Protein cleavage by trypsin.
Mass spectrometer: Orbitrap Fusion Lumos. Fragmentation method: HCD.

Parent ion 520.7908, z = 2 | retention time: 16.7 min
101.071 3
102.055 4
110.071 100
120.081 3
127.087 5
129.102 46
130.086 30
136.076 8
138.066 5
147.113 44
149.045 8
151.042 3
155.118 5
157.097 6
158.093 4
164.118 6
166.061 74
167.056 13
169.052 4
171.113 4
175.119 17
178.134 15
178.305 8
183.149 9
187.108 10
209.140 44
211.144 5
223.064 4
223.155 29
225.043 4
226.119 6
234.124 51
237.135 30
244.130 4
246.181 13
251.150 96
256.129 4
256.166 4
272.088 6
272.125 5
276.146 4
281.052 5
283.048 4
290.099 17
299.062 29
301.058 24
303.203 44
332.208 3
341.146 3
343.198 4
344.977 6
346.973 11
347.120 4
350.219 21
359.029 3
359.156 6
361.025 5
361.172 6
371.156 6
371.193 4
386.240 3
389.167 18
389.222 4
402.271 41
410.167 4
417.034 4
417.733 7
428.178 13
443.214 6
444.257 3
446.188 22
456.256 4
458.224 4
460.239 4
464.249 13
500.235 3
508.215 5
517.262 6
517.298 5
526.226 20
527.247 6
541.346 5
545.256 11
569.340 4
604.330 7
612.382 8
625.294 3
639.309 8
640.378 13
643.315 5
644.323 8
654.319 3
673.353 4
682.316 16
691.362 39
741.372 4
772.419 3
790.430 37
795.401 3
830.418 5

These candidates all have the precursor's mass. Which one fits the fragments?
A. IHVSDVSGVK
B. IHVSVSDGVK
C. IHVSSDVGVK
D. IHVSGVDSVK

Choice C, IHVSSDVGVK.

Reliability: 99%
Fragment matches: 110.071 = H immonium, 129.102 = y1-H2O, 130.086 = y1-NH3, 147.113 = y1, 157.097 = VG internal, 187.108 = VS internal, 209.140 = HV-CO internal, 223.155 = a2, 237.135 = HV internal, 246.181 = y2, 251.150 = b2, 256.166 = VGV internal, 272.088 = SSD-H2O internal, 272.125 = DVG internal, 290.099 = SSD internal, 303.203 = y3, 332.208 = b3-H2O, 350.219 = b3, 359.156 = SDVG internal, 371.193 = DVGV internal, 389.167 = VSSD internal, 402.271 = y4, 464.249 = y9++, 517.298 = y5, 604.330 = y6, 639.309 = b6, 673.353 = y7-H2O, 691.362 = y7, 772.419 = y8-H2O, 790.430 = y8, 795.401 = b8